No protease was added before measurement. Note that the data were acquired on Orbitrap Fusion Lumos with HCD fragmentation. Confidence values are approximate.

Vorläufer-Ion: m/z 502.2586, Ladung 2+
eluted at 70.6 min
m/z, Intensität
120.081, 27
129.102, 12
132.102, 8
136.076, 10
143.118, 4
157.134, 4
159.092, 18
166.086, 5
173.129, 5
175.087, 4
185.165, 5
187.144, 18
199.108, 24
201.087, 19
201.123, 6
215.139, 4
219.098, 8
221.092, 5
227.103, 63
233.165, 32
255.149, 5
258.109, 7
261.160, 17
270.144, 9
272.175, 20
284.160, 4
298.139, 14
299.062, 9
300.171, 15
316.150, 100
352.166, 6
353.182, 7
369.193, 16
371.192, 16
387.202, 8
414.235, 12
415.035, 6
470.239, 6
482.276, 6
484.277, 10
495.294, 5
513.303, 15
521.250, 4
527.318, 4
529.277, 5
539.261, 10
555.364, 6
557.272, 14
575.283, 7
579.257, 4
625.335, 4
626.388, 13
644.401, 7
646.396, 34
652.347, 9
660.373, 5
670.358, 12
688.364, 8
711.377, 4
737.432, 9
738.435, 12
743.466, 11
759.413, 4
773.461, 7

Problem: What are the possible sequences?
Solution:
1. WLSTSIPEA - 0.99

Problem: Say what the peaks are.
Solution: imm. W at 159.092, y2-H2O at 201.087, y2 at 219.098, a2 at 272.175, y3-H2O at 298.139, b2 at 300.171, y3 at 316.150, b3-H2O at 369.193, b3 at 387.202, b4-H2O at 470.239, b5-H2O at 557.272, b5 at 575.283, a6 at 660.373, b6-H2O at 670.358, b6 at 688.364

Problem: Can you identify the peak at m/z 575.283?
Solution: At m/z 575.283: b5, corresponding to the first 5 residues (WLSTS), charge 1+.

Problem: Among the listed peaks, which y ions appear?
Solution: y2 and y3.

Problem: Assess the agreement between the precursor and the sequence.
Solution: Referenced to the computed m/z of 502.2584, the error is +0.4 ppm.